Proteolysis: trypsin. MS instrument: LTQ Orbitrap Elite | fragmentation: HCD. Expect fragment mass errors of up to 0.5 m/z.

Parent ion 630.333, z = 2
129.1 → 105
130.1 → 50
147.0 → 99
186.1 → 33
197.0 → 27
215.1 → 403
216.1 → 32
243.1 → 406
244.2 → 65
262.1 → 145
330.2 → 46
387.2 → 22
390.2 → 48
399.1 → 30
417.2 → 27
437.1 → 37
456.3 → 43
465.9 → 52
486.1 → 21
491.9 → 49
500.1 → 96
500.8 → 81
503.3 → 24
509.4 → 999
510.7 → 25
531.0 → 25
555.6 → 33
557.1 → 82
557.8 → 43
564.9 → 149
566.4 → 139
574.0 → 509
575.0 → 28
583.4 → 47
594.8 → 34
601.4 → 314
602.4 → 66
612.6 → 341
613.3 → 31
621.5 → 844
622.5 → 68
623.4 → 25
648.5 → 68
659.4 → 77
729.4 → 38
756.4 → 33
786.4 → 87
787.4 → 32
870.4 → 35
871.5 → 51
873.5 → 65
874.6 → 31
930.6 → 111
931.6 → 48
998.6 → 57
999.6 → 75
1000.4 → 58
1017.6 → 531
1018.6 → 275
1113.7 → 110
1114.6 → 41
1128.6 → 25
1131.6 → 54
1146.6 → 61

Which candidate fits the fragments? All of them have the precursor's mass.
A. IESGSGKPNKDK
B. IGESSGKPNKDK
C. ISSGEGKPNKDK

IESGSGKPNKDK, choice A. Matches (b and y ions) = 25 for A, 20 for B and 17 for C.

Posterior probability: 99%
Peak labels:
509.4,y(10)^2
621.5,parent-18^2
1017.6,y(10)
574.0,y(11)^2
243.1,b(2)
215.1,a(2)
601.4,y(5)
1018.6,y(10) M+1
564.9,y(11)-18^2
262.1,y(2)
930.6,y(9)
1113.7,b(11)
129.1,y(1)-18
147.0,y(1)
500.1,b(10)^2
786.4,y(7)
659.4,b(7)
999.6,y(10)-18
602.4,y(5) M+1
873.5,y(8)
1146.6,y(11)
1000.4,y(10)-18 M+1
998.6,b(10)
465.9,y(9)^2
931.6,y(9) M+1
390.2,y(3)
583.4,y(5)-18
330.2,b(3)
456.3,b(5)-18
1114.6,b(11) M+1
729.4,y(6)
870.4,b(9)
756.4,b(8)
787.4,y(7) M+1
874.6,y(8) M+1
1128.6,y(11)-18
503.3,a(6)
387.2,b(4)